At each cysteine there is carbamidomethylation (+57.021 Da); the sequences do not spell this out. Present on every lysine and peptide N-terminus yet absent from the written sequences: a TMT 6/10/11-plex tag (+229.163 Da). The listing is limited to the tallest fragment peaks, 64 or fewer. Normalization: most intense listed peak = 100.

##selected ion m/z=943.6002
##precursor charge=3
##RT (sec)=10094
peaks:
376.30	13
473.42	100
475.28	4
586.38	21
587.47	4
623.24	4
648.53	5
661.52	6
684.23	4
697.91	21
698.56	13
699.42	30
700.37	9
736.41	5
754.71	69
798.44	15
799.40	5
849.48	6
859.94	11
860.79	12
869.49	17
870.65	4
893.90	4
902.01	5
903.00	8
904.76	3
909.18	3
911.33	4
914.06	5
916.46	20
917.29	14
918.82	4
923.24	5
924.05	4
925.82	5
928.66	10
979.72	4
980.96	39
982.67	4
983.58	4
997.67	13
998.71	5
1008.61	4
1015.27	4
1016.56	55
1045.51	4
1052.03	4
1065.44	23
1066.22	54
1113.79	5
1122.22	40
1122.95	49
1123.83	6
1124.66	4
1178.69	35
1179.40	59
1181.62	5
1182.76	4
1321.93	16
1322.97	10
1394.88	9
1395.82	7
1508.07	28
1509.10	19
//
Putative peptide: LLGRVTIAQGGVLPNIQAVLLPK 0.99
Chemical formula: C125[13C]8H232N32[15N]2O32
Monoisotopic mass: 2827.7781 Da
Order taken from the database: L1-I7, A8-Q9, P14-N15, Q17-A18
Identified fragments:
  376.30 y1
  473.42 y2
  586.38 y3
  587.47 y3 iso1
  648.53 b11(2+)
  661.52 y10(2+)
  697.91 b12(2+)
  699.42 y4
  700.37 y4 iso1
  754.71 b13(2+)
  798.44 y5
  799.40 y5 iso1
  859.94 b15(2+)
  869.49 y6 or b6
  916.46 b16(2+)
  979.72 y7-H2O
  980.96 y17(2+) or b17(2+)
  982.67 b7
  997.67 y7
  998.71 y7 iso1
  1016.56 b18(2+)
  1065.44 b19(2+)
  1122.22 b20(2+)
  1178.69 b21(2+)
  1181.62 b9
  1182.76 b9 iso1
  1321.93 y10
  1322.97 y10 iso1
  1394.88 b12
  1395.82 b12 iso1
  1508.07 b13
  1509.10 b13 iso1

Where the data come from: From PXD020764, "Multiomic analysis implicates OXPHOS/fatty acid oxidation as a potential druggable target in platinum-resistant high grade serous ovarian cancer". Source organism: Homo sapiens. Conditions of this sample: material: cells; health: high grade serous ovarian cancer; extract: acetyl-lysine peptide enrichment (acetylome); multiplexed conditions: cell line pairs (platinum-sensitive and resistant), carboplatin 8 h, 24 h or vehicle, plus bridge channel. The digest was prepared with trypsin. Run on Orbitrap Fusion, fragmented with CID. MS2 resolution: low (0.5 m/z tolerance).